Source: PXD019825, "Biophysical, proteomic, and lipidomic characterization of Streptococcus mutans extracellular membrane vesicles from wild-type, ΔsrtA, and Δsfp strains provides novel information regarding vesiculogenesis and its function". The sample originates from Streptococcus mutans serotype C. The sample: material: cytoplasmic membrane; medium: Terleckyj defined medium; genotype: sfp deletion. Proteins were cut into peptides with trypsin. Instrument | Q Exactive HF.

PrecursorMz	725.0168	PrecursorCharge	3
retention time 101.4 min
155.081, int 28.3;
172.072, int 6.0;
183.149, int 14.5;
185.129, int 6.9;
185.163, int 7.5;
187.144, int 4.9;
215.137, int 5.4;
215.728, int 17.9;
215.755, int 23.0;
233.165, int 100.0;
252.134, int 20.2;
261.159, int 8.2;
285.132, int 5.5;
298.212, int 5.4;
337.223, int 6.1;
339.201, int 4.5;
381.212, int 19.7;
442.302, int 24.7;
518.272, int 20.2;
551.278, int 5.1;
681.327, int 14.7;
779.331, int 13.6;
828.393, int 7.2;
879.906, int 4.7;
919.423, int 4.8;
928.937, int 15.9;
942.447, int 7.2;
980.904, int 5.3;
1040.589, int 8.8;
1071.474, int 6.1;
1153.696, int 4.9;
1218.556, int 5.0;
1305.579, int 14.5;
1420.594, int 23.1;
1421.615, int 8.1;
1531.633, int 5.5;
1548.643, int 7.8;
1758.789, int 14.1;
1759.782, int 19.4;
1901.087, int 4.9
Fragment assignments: y3 +FSK = 381.212, y4 +H = 518.272, y5 +Y = 681.327, y6 +F = 828.393, y7 +N = 942.447, y8 +E = 1071.474, y9 +F = 1218.556, y10 +S = 1305.579, y11 +D = 1420.594, y12 +Q = 1548.643, y14 +PL = 1758.789, y14++ = 879.906, b2 +FI = 261.159, y12-NH3 = 1531.633, y15-H2O++ = 919.423, a2 = 233.165, int(GP) = 155.081, int(GPP) = 252.134, int(HF) = 285.132, int(PLQ) = 339.201, int(PPLQD) = 551.278, y14 13C = 1759.782
Leading candidate: FIGPPLQDSFENFYHFSK
P(correct): 99%
Elemental formula: C105H141N23O28 | Calculated mass: 2172.0316 Da | Precursor mass error: -1.4 ppm | Intensity explained: 65% | Bond coverage: 12 of 17 | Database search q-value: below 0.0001 | From protein: HAD family hydrolase (IGS65_002060, A0AAX1K3C6) | Taxon: Streptococcus mutans